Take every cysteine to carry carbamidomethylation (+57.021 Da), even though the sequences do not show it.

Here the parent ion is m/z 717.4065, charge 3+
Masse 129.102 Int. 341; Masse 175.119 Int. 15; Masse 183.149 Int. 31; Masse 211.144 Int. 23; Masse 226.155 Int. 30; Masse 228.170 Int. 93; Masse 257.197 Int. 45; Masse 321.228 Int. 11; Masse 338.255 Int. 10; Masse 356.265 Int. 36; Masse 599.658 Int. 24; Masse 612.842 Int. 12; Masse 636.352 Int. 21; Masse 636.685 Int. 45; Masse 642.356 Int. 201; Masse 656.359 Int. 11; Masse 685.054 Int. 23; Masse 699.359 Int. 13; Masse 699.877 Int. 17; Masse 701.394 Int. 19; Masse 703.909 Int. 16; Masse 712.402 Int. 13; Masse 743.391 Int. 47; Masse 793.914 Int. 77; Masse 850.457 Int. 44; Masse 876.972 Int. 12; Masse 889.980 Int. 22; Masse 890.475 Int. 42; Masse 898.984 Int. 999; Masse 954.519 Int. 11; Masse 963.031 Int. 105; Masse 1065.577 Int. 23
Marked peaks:
m/z 175.119: y1
m/z 701.394: y6
m/z 612.842: y11++
m/z 656.359: y12++
m/z 699.877: y13++
m/z 743.391: y14++
m/z 793.914: y15++
m/z 850.457: y16++
m/z 898.984: y17++
m/z 599.658: y17+++
m/z 963.031: y18++
m/z 642.356: y18+++
m/z 685.054: y19+++
m/z 226.155: b2
m/z 1065.577: y9-NH3
m/z 889.980: y17-H2O++
m/z 890.475: y17-NH3++
m/z 954.519: y18-NH3++
m/z 183.149: int(PL-CO)
m/z 211.144: int(PL)
m/z 257.197: int(KK)
Candidate: PKKPLTSSSAAPQRPISTQR
Assignment confidence: 0.99
Modifications: none | Elemental formula: C92H160N30O29 | Monoisotopic mass: 2149.1967 Da | Error: +0.4 ppm | Intensity explained: 75%

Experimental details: Taxon: Homo sapiens. Protein digestion was performed with trypsin. The peptide ions were fragmented by HCD.